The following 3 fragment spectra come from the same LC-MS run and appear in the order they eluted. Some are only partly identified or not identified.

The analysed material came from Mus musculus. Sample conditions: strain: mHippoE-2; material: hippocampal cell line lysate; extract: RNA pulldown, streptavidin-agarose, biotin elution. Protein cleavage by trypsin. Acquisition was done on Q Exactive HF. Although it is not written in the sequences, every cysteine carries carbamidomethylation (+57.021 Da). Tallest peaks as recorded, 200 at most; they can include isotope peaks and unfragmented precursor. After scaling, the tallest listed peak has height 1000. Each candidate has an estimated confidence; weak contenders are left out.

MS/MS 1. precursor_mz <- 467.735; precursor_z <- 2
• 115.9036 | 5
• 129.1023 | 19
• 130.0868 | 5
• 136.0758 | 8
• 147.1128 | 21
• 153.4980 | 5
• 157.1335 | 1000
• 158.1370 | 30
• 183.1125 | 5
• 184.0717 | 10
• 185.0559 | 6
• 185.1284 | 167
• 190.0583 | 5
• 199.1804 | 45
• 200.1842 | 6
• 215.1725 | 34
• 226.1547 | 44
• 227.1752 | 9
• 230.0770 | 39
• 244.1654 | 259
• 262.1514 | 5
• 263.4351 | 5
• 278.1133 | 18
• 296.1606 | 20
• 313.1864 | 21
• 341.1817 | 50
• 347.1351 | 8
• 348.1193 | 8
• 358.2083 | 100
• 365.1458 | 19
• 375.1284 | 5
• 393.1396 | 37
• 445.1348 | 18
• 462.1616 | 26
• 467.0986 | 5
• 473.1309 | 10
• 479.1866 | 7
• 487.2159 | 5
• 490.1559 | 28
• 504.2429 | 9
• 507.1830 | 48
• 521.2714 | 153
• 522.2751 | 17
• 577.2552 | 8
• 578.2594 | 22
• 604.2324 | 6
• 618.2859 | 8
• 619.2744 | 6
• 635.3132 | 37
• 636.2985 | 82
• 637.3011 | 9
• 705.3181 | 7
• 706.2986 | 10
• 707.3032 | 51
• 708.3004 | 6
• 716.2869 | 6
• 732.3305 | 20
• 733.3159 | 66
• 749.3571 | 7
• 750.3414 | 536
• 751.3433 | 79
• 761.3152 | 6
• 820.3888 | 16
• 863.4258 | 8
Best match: AINN[Deamidated]YNPK, moderate, 80% / AIN[Deamidated]NYNPK, very low, 20%
Peak labels, taking the likeliest candidate: 129.10 (y1-H2O) | 130.09 (y1-NH3) | 136.08 (imm Y) | 147.11 (y1) | 157.13 (a2) | 158.14 (a2 iso1) | 185.13 (b2) | 226.15 (y2-H2O) | 230.08 (NN[Deamidated] internal) | 244.17 (y2) | 278.11 (YN internal) | 341.18 (y3-NH3) | 358.21 (y3) | 393.14 (NN[Deamidated]Y internal) | 504.24 (y4-NH3) | 507.18 (NN[Deamidated]YN internal) | 521.27 (y4) | 522.28 (y4 iso1) | 619.27 (y5-NH3) | 636.30 (y5) | 637.30 (y5 iso1) | 733.32 (y6-NH3) | 750.34 (y6) | 751.34 (y6 iso1) | 863.43 (y7)

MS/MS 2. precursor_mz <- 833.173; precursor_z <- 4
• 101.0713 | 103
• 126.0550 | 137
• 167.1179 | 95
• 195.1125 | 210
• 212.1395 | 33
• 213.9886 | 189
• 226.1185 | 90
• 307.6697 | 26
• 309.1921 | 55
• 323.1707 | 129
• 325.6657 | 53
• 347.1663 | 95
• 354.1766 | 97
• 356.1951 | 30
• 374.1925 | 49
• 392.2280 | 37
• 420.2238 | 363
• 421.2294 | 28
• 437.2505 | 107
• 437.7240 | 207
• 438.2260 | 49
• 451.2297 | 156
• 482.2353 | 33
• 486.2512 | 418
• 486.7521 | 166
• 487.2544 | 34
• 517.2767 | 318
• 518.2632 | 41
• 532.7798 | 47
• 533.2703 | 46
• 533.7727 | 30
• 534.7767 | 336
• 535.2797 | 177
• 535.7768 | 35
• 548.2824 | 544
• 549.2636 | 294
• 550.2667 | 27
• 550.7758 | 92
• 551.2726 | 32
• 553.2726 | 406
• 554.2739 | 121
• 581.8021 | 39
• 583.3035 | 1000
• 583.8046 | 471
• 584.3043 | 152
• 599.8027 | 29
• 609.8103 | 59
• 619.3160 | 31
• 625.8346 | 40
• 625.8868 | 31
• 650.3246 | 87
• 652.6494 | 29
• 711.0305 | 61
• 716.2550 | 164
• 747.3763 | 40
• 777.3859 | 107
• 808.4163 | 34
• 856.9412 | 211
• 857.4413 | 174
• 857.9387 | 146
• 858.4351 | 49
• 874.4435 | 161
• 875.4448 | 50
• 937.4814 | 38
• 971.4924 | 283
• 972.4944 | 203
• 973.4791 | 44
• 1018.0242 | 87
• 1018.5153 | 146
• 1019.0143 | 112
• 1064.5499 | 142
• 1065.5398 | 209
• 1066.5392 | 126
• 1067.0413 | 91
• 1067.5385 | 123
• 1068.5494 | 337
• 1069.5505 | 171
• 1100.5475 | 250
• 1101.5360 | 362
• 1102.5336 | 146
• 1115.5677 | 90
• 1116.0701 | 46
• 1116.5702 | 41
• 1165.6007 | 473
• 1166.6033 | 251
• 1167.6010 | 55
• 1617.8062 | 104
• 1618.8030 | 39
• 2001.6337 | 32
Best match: APQQQPPPQQPPPPQ[Deamidated]PPPQQPPPPPSYSPAR, moderate, 70% / APQQQPPPQ[Deamidated]QPPPPQPPPQQPPPPPSYSPAR, very low, 5%
Peak labels, taking the likeliest candidate: 101.07 (imm Q) | 167.12 (PP-CO internal) | 195.11 (PP internal) | 226.12 (PQ internal) | 323.17 (QPP internal) | 354.18 (PQQ internal) | 420.22 (QPPP internal) | 421.23 (QPPP internal iso1) | 437.72 (y8++) | 438.23 (y8++ iso1) | 451.23 (QQPP internal) | 482.24 (PQQQ internal) | 486.25 (y9++) | 486.75 (y9++ iso1) | 487.25 (y9++ iso2) | 518.26 (PPPPQ[Deamidated] internal) | 534.78 (y10++) | 535.28 (y10++ iso1) | 535.78 (y10++ iso2) | 548.28 (PPPQQ internal) | 553.27 (b5) | 554.27 (b5 iso1) | 583.30 (y11++) | 583.80 (y11++ iso1) | 584.30 (y11++ iso2) | 650.32 (b6) | 747.38 (b7) | 777.39 (y7) | 808.42 (y15++) | 856.94 (y16++) | 857.44 (y16++ iso1) | 857.94 (y16++ iso2) | 858.44 (y16++ iso3) | 874.44 (y8) | 875.44 (y8 iso1) | 971.49 (y9) | 972.49 (y9 iso1) | 1018.52 (y19++) | 1019.01 (y19++ iso1) | 1068.55 (y10) | 1069.55 (y10 iso1) | 1100.55 (b10) | 1115.57 (y21++) | 1116.07 (y21++ iso1) | 1116.57 (y21++ iso2) | 1165.60 (y11) | 1166.60 (y11 iso1) | 1167.60 (y11 iso2) | 1617.81 (b15) | 1618.80 (b15 iso1)

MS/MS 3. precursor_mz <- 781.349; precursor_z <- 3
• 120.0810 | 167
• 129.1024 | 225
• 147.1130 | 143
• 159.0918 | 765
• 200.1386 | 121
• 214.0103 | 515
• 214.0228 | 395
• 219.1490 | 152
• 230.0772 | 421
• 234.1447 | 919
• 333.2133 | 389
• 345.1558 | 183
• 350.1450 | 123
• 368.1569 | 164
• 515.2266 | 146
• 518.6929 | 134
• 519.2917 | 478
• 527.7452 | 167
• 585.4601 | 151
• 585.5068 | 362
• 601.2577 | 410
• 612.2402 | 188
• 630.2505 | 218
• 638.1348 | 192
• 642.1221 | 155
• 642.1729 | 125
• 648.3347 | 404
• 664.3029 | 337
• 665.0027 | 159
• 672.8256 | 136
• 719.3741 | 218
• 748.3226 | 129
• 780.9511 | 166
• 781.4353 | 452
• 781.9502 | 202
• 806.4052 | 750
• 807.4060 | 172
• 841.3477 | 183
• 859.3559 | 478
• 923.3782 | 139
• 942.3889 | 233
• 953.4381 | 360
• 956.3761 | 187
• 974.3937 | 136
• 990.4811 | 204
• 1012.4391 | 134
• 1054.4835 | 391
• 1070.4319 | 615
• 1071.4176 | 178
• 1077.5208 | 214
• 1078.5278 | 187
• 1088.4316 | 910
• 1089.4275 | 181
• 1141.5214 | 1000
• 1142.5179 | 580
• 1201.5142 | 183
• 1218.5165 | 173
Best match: ETHFDTQN[Deamidated]NISTM[Oxidation]SAEWVSK, high, 90% / ETHFDTQNN[Deamidated]ISTM[Oxidation]SAEWVSK, very low, 5%
Molecular formula: C99H148N26O38S
Intensity explained: 70%
Bond coverage: 16 of 19
Order not shown by the fragments: E1-H3, T6-Q7
Peak labels, taking the likeliest candidate: 120.08 (imm F) | 129.10 (y1-H2O) | 147.11 (y1) | 159.09 (imm W) | 230.08 (N[Deamidated]N internal) | 234.14 (y2) | 333.21 (y3) | 350.15 (b3-H2O) | 368.16 (b3) | 515.23 (b4) | 519.29 (y4) | 527.75 (y9++) | 601.26 (b10++) | 612.24 (b5-H2O) | 630.25 (b5) | 648.33 (y5) | 719.37 (y6) | 806.41 (y7) | 807.41 (y7 iso1) | 841.35 (b7-H2O) | 859.36 (b7) | 953.44 (y8) | 956.38 (b8-H2O) | 974.39 (b8) | 1054.48 (y9) | 1070.43 (b9-H2O) | 1077.52 (y10-CH4SO) | 1078.53 (y10-CH4SO iso1) | 1088.43 (b9) | 1089.43 (b9 iso1) | 1141.52 (y10) | 1142.52 (y10 iso1) | 1201.51 (b10)